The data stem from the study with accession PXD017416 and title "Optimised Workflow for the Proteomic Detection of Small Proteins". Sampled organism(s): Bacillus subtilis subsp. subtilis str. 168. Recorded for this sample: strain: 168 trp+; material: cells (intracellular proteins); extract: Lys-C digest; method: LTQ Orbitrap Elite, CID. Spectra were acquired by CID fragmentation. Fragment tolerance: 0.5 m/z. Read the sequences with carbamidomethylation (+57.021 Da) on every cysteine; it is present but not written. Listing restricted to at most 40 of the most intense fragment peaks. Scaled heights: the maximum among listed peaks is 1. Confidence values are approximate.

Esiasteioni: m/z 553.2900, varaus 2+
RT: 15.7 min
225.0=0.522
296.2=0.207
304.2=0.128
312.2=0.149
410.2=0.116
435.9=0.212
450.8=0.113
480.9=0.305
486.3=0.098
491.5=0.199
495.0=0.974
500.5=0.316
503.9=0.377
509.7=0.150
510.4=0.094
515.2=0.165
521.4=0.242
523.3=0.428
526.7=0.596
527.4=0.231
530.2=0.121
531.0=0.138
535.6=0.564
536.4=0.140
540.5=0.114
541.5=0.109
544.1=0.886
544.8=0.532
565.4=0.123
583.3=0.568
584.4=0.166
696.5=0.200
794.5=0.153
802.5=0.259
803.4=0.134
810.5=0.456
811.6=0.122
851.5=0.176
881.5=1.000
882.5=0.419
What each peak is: 312.2 [y3 +GHV], 583.3 [y6 +GTI], 696.5 [y7 +I], 810.5 [y8 +N], 881.5 [y9 +A], 509.7 [y10²⁺ +H], 225.0 [b2 +SH], 296.2 [b3 +A], 410.2 [b4 +N], 523.3 [b5 +I], 794.5 [b8 +GTI], 851.5 [b9 +G], 495.0 [b10²⁺ +H], 544.1 [p-H2O²⁺], 584.4 [y6 isotope], 811.6 [y8 isotope], 882.5 [y9 isotope]
Proposed peptides: {"SHANIGTIGHV": 0.99}
Mods: none; Formula: C47H76N16O15; Monoisotopic mass: 1104.5676 Da; Bonds covered: 8 of 10; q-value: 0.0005; Protein: Elongation factor Tu (tuf, P33166); Organism: Bacillus subtilis; Measured neutral mass: 1104.565 Da; Termini: one end was not made by the enzyme